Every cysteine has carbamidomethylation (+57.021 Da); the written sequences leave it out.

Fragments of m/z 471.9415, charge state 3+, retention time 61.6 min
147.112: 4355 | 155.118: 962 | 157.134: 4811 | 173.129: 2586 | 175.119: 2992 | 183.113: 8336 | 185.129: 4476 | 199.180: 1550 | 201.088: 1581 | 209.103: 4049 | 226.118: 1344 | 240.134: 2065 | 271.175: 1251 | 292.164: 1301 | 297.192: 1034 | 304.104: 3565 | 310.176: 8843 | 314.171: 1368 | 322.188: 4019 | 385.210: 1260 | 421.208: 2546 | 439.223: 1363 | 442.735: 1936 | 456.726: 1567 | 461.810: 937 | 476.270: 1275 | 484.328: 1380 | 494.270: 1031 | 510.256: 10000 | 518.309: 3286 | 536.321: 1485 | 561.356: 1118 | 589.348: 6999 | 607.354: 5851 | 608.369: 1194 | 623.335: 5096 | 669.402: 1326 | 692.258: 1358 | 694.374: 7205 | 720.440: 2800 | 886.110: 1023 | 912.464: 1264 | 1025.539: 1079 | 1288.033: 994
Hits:
#1 AHILTALAIAEYK (99%)
Modifications: none | Precursor mass error: -0.1 ppm | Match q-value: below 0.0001 | Neutral mass: 1412.803 Da
Peak annotations: 147.11 y1 | 310.18 y2 | 439.22 y3 | 510.26 y4 | 623.34 y5 | 694.37 y6 | 209.10 b2 | 322.19 b3 | 536.32 b5 | 607.35 b6 | 720.44 b7 | 292.16 y2-18 | 421.21 y3-18 | 518.31 b5-18 | 589.35 b6-18 | 157.13 int AL-28 | 185.13 int AL | 201.09 int AE | 314.17 int IAE | 385.21 int AIAE

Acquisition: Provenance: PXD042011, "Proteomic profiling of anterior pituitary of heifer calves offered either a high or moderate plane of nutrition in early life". Biological source: Bos taurus. Experimental condition: material: anterior pituitary; treatment: high plane of nutrition; time: 21 weeks of age. The digestion used trypsin. Fragmentation by HCD; spectra measured on Q Exactive HF.